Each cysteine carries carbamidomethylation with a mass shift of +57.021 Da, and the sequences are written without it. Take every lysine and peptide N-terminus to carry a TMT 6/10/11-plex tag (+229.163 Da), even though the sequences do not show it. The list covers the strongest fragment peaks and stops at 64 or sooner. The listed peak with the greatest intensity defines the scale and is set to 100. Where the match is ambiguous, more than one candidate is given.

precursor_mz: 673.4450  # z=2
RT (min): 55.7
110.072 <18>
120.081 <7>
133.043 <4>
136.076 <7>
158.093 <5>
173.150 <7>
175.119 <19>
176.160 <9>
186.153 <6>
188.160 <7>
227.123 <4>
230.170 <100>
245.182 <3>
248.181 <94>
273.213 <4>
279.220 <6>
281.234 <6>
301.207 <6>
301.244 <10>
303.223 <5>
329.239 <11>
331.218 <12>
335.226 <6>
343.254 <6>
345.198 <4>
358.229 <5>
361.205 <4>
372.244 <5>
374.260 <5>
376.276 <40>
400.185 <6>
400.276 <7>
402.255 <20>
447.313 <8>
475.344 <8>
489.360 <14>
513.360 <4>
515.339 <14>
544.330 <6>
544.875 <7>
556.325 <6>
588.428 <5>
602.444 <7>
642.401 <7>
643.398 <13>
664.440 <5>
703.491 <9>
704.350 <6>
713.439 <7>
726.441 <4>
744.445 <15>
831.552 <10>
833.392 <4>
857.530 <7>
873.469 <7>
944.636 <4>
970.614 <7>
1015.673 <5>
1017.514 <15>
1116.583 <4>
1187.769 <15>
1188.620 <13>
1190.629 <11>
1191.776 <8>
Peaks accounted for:
* 230.17 = intact tag
* 303.22 = a1
* 331.22 = b1
* 374.26 = a2
* 376.28 = y1
* 402.26 = b2
* 489.36 = y2
* 515.34 = b3
* 602.44 = y3
* 643.40 = b4
* 664.44 = p-H2O 2+
* 703.49 = y4
* 726.44 = b5-H2O
* 744.45 = b5
* 831.55 = y5
* 857.53 = b6
* 944.64 = y6
* 970.61 = b7
* 1015.67 = y7
Best hit: TAIQTILK - 99%
Precursor error: +0.6 ppm
Protein: phosphoglucomutase (alpha-D-glucose-1,6-bisphosphate-dependent) (Synpcc7942_0156, Q31RY1)
Taxon: Synechococcus elongatus
Observed mass: 1344.875 Da
Stretches of unproven order: none
Probably mixed in: VALEACVQAR (2+), giving y1 175.12, b2 400.28, b3 513.36, b4 642.40, y6 704.35, b5 713.44, y7 833.39, b6 873.47, y9 1017.51

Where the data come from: Sample: Synechococcus elongatus PCC 7942 = FACHB-805. Digestion protease: trypsin.